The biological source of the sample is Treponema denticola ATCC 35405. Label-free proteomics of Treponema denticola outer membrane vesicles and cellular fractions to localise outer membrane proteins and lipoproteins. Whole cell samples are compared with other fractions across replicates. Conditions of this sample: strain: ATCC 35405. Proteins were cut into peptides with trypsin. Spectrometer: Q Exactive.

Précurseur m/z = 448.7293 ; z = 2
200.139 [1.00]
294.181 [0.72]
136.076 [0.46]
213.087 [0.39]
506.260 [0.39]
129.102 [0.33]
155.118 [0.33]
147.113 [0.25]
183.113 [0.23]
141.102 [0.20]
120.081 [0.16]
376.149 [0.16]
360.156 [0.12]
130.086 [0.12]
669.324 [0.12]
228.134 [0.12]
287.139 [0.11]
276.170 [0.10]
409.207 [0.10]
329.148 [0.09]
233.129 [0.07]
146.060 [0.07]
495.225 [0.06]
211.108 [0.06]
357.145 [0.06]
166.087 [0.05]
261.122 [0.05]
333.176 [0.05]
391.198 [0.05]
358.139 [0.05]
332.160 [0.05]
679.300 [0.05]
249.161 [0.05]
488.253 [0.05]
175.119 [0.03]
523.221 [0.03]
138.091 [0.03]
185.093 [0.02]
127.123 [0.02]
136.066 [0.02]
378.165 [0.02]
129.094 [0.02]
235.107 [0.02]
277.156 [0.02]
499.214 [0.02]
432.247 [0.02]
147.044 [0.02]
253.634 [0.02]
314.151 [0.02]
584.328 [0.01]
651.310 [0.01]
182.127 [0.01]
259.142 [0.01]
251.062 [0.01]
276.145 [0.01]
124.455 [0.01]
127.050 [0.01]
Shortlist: {"NIYPDFK": "99%"}
PTMs: none
Chemical formula: C43H61N9O12
Calculated mass: 895.4440 Da
Precursor mass error: +0.1 ppm
Species: Treponema denticola
Observed mass: 895.444 Da
Order taken from the database: N1-I2
Fragment assignments: 147.113 -> y1, 294.181 -> y2, 409.207 -> y3, 506.260 -> y4, 253.634 -> y4++, 669.324 -> y5, 228.134 -> b2, 391.198 -> b3, 488.253 -> b4, 129.102 -> y1-H2O, 130.086 -> y1-NH3, 276.170 -> y2-H2O, 277.156 -> y2-NH3, 651.310 -> y5-H2O, 211.108 -> b2-NH3, 200.139 -> a2, 185.093 -> internal PD-CO, 213.087 -> internal PD, 233.129 -> internal YP-CO, 261.122 -> internal YP, 360.156 -> internal PDF, 376.149 -> internal YPD, 523.221 -> internal YPDF, 120.081 -> F immonium, 136.076 -> Y immonium